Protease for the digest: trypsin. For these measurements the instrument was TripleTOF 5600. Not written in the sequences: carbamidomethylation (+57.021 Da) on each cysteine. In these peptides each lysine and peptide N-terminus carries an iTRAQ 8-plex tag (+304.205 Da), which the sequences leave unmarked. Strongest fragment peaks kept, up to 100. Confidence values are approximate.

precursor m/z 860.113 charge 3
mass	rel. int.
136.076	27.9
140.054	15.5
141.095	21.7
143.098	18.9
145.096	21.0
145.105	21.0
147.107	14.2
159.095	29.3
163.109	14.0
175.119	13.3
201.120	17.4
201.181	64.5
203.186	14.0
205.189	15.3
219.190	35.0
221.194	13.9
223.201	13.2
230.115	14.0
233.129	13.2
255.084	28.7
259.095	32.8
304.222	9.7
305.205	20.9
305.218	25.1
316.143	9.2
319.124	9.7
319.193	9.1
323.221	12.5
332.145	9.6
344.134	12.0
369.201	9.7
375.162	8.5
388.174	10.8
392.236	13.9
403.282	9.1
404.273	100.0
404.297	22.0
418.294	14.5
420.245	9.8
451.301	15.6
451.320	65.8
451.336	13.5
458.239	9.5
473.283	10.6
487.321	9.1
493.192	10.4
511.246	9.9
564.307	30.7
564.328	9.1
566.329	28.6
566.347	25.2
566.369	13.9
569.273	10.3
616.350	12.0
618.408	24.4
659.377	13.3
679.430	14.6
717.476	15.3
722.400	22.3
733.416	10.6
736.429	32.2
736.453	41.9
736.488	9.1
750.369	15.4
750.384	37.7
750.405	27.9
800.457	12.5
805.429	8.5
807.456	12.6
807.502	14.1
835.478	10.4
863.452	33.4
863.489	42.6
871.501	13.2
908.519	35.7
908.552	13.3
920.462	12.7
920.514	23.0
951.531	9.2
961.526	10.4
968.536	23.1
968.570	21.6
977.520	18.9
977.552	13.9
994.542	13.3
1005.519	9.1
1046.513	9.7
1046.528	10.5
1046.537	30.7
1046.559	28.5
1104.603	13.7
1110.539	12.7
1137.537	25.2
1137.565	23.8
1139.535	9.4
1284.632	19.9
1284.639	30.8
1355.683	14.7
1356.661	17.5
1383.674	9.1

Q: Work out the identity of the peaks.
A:
451.320 y1 +K
566.347 y2 +D
679.430 y3 +I
736.453 y4 +G
807.502 y5 +A
908.552 y6 +T
404.273 b1 +V
564.307 b2 +C
750.384 b3 +W
863.489 b4 +L
920.514 b5 +G
977.520 b6 +G
1137.537 b7 +C
1284.632 b8 +F
722.400 a3
835.478 a4
230.115 int. TAG
159.095 immonium W

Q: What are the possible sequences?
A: VCWLGGCFASDITAGIDK
Posterior probability: 0.99
Other possibilities: n/a

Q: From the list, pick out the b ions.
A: b1, b2, b3, b4, b5, b6, b7 and b8.